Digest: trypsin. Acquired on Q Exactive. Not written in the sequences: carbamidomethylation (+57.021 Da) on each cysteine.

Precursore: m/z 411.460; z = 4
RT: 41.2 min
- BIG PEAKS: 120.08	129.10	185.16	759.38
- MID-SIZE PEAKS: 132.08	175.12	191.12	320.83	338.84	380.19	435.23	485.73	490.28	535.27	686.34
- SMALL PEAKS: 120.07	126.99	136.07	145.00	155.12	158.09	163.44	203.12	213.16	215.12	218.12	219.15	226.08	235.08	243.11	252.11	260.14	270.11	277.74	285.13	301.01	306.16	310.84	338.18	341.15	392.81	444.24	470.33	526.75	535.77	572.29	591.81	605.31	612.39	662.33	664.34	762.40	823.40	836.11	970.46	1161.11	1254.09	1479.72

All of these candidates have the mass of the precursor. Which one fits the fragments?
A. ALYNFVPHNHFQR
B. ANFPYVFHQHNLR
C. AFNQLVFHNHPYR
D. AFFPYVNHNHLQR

The answer is C. For the b and y ions, the match counts are 1 for A, 1 for B, 11 for C and 1 for D.

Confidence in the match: confident
Peaks accounted for:
- 120.08: imm. F
- 136.07: imm. Y
- 158.09: y1-NH3
- 175.12: y1
- 191.12: a2
- 218.12: y3++
- 338.18: y2
- 435.23: y3
- 485.73: y7++
- 526.75: y8-NH3++
- 535.27: y8++
- 572.29: y4
- 591.81: y9++
- 686.34: y5
- 823.40: y6
- 970.46: y7